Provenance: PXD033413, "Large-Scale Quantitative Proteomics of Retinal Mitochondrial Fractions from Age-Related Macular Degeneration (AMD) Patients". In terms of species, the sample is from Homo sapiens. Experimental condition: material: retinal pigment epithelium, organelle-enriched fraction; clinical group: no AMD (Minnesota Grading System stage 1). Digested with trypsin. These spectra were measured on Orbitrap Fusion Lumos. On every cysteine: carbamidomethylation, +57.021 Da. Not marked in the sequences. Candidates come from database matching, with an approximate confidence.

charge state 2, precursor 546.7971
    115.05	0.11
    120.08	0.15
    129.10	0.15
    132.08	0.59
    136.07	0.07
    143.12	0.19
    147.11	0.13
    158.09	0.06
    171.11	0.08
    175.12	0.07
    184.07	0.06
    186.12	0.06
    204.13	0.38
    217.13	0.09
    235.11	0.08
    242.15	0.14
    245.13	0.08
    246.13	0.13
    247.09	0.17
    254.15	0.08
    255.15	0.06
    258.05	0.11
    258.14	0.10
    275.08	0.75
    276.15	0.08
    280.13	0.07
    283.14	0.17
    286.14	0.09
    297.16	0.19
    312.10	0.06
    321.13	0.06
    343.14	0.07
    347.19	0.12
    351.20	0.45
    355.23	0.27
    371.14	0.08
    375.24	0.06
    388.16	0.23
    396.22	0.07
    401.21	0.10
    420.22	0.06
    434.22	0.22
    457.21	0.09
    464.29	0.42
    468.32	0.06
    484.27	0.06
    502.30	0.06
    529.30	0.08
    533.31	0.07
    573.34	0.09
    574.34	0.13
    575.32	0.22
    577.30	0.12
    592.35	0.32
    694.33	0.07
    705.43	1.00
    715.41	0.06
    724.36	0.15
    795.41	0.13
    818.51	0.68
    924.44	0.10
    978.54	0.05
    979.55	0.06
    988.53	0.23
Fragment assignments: 147.11: y1, 204.13: y2, 351.20: y3, 464.29: y4, 592.35: y5, 705.43: y6, 818.51: y7, 978.54: y8, 275.08: b2, 388.16: b3, 129.10: y1-H2O, 186.12: y2-H2O, 575.32: y5-NH3, 258.05: b2-NH3, 371.14: b3-NH3, 247.09: a2, 242.15: internal-LQ, 355.23: internal-ILQ, 120.08: immonium F, 979.55: y8 isotope
Best match: NCILQLFGK 0.99
PTMs: only the fixed ones
Elemental formula: C49H81N13O13S
Calculated monoisotopic mass: 1091.5798 Da
Matched intensity: 55%
Bond coverage: 8 of 8
Stretches of unproven order: none